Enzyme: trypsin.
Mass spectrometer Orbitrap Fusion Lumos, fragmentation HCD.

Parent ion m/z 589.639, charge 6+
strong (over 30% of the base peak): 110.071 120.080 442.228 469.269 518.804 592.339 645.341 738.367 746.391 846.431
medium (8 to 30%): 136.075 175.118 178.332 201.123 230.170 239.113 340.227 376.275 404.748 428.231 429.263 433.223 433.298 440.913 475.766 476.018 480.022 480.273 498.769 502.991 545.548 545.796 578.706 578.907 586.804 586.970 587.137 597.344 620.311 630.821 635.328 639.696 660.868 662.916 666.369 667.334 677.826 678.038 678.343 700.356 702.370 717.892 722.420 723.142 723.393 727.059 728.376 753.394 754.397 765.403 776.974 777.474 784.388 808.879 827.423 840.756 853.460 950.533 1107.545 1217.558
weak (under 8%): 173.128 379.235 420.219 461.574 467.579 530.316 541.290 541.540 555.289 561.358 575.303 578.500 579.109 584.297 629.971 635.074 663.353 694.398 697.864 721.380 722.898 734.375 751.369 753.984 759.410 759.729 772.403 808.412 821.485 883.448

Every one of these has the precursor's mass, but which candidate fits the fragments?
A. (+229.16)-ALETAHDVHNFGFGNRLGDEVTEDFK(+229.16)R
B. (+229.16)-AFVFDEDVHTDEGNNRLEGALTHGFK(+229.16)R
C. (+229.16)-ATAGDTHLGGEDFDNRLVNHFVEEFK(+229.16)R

Choice C, (+229.16)-ATAGDTHLGGEDFDNRLVNHFVEEFK(+229.16)R. Matching the b and y ions to the spectrum gives 2 for A, 3 for B and 28 for C.

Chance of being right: 99%
Peak labels: 175.118: y1+, 340.227: y3++, 404.748: y4++, 469.269: y5++, 518.804: y6++, 592.339: y7++, 660.868: y8++, 440.913: y8+++, 717.892: y9++, 639.696: y13+++, 678.038: y14+++, 727.059: y15+++, 765.403: y16+++, 808.412: y17+++, 827.423: y18+++, 846.431: y19+++, 530.316: b4+, 645.341: b5+, 746.391: b6+, 883.448: b7+, 442.228: b7++, 498.769: b8++, 620.311: b11++, 677.826: b12++, 808.879: b14++, 667.334: b17+++, 700.356: b18+++, 738.367: b19+++, 950.533: y13-NH3++, 728.376: b6-H2O+, 433.223: b7-H2O++, 586.804: p-NH3^6, 239.113: int TH, 110.071: imm H, 120.080: imm F, 230.170: tag ion, 586.970: p-NH3^6 M+1, 587.137: p-NH3^6 M+2